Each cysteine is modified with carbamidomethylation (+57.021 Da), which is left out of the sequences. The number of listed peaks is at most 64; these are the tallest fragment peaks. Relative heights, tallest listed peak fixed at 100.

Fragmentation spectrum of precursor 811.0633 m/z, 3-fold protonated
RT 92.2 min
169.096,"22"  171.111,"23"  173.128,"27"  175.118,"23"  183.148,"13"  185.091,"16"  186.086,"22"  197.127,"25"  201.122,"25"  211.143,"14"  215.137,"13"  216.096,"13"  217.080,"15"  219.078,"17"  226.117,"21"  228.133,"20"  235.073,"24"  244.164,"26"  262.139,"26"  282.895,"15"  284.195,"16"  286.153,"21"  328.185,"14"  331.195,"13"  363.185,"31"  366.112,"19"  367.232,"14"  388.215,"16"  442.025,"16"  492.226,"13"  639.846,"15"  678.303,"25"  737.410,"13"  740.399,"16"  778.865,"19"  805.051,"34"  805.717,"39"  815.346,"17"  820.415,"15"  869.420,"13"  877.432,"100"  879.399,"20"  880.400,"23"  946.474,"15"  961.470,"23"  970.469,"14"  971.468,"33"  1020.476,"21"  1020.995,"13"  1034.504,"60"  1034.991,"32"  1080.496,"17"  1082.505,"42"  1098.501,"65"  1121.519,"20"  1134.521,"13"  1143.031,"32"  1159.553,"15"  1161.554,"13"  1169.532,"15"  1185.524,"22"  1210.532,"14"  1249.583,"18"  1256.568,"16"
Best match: RTNPNRPITVESLCDWETDK
Match probability: 0.90
Protein: Envoplakin a (evpla, A0A671YGU6)
Protein positions: 391-410
Species: Sparus aurata
Precursor neutral mass: 2430.168 Da
Fragment matches:
262.139  y2
363.185  y3
492.226  y4
639.846  b11 2+
678.303  y5
805.051  p-H2O 3+
877.432  b15 2+
961.470  b16-H2O 2+
970.469  b16 2+
1034.991  b17 2+
1134.521  b19-NH3 2+
1143.031  b19 2+

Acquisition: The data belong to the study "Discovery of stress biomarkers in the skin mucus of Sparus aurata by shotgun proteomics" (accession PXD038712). Sample organism: Sparus aurata. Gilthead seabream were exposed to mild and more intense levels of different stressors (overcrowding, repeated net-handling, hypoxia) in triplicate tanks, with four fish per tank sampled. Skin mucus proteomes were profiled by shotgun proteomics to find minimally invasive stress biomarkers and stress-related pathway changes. Protease: trypsin. Data acquired on Q Exactive.